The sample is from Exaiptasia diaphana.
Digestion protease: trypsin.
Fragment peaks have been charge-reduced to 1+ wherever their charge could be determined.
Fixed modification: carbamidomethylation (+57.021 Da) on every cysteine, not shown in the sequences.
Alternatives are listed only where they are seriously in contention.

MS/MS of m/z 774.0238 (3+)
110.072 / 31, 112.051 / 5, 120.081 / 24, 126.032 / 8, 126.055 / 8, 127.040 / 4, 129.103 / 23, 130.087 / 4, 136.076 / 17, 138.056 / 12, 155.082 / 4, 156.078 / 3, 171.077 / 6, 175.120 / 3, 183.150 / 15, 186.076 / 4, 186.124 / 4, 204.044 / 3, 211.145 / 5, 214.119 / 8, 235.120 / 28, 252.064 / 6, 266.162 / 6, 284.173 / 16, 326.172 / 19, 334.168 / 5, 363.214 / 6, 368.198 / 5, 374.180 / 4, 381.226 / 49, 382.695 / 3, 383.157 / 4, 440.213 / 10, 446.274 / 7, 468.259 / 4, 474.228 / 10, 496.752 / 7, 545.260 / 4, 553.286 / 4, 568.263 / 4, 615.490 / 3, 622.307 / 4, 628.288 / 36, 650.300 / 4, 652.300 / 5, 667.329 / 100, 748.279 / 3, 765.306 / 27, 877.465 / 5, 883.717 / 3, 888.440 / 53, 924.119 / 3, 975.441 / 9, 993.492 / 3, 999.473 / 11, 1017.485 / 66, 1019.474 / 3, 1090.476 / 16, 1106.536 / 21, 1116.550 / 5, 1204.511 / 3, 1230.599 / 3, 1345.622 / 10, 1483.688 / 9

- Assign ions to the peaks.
  284.173 y(2), 381.226 y(3), 468.259 y(4), 628.288 y(5), 888.440 y(7), 1017.485 y(8), 1116.550 y(9), 1230.599 y(10), 1345.622 y(11), 214.119 b(2), 765.306 b(6), 383.157 b(6)++, 975.441 b(8), 1090.476 b(9), 1204.511 b(10), 652.300 b(11)++, 129.103 y(1)-H2O, 130.087 y(1)-NH3, 266.162 y(2)-H2O, 363.214 y(3)-H2O, 999.473 y(8)-H2O, 553.286 b(5)-H3PO4, 667.329 b(6)-H3PO4, 748.279 b(6)-NH3, 334.168 b(6)-H3PO4++, 382.695 b(7)-H3PO4++, 877.465 b(8)-H3PO4, 496.752 b(9)-H3PO4++, 1106.536 b(10)-H3PO4, 186.124 a(2), 183.150 internal PL-CO, 211.145 internal PL, 235.120 internal PH, 326.172 internal PLD, 440.213 internal NPLD, 110.072 imm(H), 120.081 imm(F)

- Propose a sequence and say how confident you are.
  VNRNS(+79.97)NPLDNVEIFCSPHK (confidence 0.99)

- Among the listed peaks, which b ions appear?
  b2, b6, b8, b9, b10 and b11.

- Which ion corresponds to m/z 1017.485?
  At m/z 1017.485 the ion is y(8), which denotes the last 8 residues (EIFCSPHK), charge 1+.

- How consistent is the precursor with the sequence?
  Compared with the calculated m/z (774.0229), the error amounts to +1.2 ppm.

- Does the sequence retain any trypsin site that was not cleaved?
  Missed sites: 1, after R3.